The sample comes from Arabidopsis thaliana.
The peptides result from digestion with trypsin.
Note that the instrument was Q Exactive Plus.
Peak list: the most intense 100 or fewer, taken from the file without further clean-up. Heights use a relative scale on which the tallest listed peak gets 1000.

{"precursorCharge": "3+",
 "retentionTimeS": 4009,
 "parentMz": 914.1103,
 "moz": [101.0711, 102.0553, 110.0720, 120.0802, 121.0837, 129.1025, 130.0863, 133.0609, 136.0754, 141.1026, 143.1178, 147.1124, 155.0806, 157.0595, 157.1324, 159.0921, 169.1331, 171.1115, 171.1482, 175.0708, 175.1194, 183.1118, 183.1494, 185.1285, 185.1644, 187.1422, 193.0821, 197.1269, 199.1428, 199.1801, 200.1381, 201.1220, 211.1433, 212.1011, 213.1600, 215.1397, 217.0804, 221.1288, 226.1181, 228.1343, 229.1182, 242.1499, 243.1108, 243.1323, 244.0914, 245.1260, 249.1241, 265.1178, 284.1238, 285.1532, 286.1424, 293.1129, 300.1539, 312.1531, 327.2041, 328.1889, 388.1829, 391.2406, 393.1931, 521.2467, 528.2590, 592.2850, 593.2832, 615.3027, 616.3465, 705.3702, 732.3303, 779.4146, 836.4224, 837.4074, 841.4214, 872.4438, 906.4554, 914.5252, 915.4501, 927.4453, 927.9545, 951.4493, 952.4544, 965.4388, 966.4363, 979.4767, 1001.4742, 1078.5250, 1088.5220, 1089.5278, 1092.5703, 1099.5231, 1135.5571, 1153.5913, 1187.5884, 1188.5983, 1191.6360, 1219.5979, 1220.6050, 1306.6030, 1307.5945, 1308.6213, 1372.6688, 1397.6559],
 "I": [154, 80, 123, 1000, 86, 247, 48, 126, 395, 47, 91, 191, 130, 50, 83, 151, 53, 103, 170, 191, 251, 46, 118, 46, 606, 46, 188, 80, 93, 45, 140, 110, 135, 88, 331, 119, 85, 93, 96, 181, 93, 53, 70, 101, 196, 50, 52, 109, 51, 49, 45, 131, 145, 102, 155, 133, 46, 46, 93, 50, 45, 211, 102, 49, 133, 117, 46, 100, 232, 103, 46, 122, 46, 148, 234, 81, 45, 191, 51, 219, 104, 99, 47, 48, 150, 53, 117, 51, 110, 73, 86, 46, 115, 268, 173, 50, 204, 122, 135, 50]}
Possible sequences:
#1 VLDFM(+15.99)LGWHLDPTTFGDYPQIMK 90%
Modified residues: oxidation on M5 | Formula: C128H186N28O35S2 | Bonds covered: 8 of 22 | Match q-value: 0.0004
Assignments: 120.0802: immonium F, 185.1644: a2, 136.0754: immonium Y, 213.1600: b2, 129.1025: y1-H2O, 147.1124: y1, 951.4493: y8, 101.0711: immonium Q, 159.0921: immonium W, 300.1539: int(PTT), 616.3465: y5, 328.1889: b3, 110.0720: immonium H, 779.4146: y6, 121.0837: immonium F isotope, 952.4544: y8 isotope, 1397.6559: y12, 130.0863: y1-NH3, 391.2406: y3